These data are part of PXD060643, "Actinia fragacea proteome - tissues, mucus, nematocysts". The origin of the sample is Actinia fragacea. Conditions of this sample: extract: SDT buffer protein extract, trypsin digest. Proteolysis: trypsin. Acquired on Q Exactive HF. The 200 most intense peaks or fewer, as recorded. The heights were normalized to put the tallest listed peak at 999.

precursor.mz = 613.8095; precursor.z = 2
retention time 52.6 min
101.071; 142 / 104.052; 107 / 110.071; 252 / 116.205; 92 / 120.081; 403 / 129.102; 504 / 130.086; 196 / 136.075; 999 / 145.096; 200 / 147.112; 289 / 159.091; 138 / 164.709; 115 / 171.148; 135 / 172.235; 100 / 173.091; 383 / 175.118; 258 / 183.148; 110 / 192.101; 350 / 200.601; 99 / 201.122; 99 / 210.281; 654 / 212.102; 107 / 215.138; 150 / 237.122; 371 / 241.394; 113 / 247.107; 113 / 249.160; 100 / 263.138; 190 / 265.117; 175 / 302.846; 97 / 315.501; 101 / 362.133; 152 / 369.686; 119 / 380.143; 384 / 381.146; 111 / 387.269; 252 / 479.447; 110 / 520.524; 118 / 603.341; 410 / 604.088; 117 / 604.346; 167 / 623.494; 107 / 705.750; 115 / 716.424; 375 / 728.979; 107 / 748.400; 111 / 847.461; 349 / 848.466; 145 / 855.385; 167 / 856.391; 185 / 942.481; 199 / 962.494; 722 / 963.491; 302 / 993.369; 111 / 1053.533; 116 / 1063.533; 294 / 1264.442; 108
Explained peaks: 175.12 y(1) | 387.27 y(3) | 603.34 y(5) | 716.42 y(6) | 847.46 y(7) | 962.49 y(8) | 1063.53 y(9) | 265.12 b(2) | 380.14 b(3) | 247.11 b(2)-H2O | 362.13 b(3)-H2O | 237.12 a(2) | 215.14 int IT | 104.05 imm. M | 136.08 imm. Y | 381.15 b(3) iso1 | 604.35 y(5) iso1 | 848.47 y(7) iso1 | 963.49 y(8) iso1
Proposed peptide: YTDMITDIVR 0.99
Mods: none
Formula: C53H87N13O18S
Explained intensity: 46%
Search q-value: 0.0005
From protein: Uncharacterized protein LOC116300439 (LOC116300439, A0A6P8I9C4)
Measured neutral mass: 1225.604 Da
Order taken from the database: T6-D7, I8-V9